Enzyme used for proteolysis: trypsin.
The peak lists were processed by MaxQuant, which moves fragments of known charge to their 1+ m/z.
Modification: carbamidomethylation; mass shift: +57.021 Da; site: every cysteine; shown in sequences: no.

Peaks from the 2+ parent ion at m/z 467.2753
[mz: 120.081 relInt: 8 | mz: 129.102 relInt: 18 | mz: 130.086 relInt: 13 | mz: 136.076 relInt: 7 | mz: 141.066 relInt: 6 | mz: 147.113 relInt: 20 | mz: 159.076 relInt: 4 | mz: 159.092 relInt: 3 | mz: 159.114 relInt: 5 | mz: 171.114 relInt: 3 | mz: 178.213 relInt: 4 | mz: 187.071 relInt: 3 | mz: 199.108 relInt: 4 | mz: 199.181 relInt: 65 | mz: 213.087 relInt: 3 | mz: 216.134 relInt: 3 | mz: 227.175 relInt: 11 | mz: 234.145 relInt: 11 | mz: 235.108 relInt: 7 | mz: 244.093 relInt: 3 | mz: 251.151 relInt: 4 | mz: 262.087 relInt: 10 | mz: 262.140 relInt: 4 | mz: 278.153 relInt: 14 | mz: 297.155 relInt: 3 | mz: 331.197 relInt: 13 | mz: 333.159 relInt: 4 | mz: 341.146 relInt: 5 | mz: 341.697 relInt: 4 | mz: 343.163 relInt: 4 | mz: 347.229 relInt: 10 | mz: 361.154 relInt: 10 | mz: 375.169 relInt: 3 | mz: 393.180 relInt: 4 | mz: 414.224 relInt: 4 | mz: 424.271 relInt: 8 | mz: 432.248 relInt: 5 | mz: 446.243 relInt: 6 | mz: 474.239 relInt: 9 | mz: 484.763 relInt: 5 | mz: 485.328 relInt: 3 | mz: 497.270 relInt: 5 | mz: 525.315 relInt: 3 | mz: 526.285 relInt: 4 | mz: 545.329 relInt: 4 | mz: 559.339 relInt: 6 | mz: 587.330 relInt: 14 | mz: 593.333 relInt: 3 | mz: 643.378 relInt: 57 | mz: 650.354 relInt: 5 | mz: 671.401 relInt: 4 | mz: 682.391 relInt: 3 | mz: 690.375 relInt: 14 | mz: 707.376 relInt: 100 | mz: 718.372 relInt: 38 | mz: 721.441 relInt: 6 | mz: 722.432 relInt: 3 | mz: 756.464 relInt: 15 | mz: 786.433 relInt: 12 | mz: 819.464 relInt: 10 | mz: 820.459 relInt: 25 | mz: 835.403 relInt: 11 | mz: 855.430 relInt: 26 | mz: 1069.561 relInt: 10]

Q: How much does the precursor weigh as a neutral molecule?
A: Using (m/z − 1.00728) × 2, the mass is 932.536 Da.

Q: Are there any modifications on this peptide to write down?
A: Reportable modification: yes; oxidation on M5.

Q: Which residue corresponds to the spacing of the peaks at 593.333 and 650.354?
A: Delta = 57.021; match: glycine (G) (residue mass 57.021).

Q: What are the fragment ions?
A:
y1 +K	147.113
y2 +S	234.145
y3 +L	347.229
y5 +M(ox)V	593.333
y6 +G	650.354
y7 +G	707.376
y8 +L	820.459
b2 +LL	227.175
y1-H2O	129.102
y1-NH3	130.086
y2-H2O	216.134
y7-CH4SO	643.378
y8-CH4SO	756.464
b7-H2O	682.391
a2	199.181
internal-GGM(ox)	262.087
internal-GGM(ox)V	361.154
internal-LGGM(ox)	375.169

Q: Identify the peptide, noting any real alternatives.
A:
  LLGGM(ox)VLSK [99%]

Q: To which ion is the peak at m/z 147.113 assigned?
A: Peak m/z 147.113 -> y1: the last residue (K), charge 1+.

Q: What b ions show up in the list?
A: b2.

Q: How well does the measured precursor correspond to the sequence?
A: We calculate m/z 467.2755, so the error is -0.5 ppm.